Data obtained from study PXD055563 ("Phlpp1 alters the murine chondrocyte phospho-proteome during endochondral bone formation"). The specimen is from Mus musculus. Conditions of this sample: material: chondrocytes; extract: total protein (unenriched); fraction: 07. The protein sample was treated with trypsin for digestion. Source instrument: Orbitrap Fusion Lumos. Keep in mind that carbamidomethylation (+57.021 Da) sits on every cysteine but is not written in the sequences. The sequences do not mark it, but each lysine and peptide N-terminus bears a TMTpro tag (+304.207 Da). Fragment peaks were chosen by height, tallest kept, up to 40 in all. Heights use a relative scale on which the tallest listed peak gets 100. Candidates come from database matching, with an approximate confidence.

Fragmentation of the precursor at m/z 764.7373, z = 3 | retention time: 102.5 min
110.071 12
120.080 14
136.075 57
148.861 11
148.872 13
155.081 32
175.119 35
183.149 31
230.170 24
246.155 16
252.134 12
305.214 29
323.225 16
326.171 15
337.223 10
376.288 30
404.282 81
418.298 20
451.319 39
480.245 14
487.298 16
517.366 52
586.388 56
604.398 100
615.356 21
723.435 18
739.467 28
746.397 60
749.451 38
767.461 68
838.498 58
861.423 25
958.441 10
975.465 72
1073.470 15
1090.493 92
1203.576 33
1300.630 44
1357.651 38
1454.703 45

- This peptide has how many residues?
  Residues: 18.

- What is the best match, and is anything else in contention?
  {"VLSYAPGPLDNDMQQLAR": "near certain"}

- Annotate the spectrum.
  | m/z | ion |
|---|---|
| 136.08 | imm Y |
| 155.08 | int. PG |
| 175.12 | y1 |
| 246.16 | y2 |
| 252.13 | int. PGP |
| 305.21 | tag ion |
| 326.17 | int. PLD |
| 376.29 | a1 |
| 404.28 | b1 |
| 480.25 | int. PGPLD |
| 487.30 | y4 |
| 517.37 | b2 |
| 586.39 | b3-18 |
| 604.40 | b3 |
| 615.36 | y5 |
| 739.47 | a4 |
| 746.40 | y6 |
| 749.45 | b4-18 |
| 767.46 | b4 |
| 838.50 | b5 |
| 861.42 | y7 |
| 958.44 | y8-17 |
| 975.47 | y8 |
| 1073.47 | y9-17 |
| 1090.49 | y9 |
| 1203.58 | y10 |
| 1300.63 | y11 |
| 1357.65 | y12 |
| 1454.70 | y13 |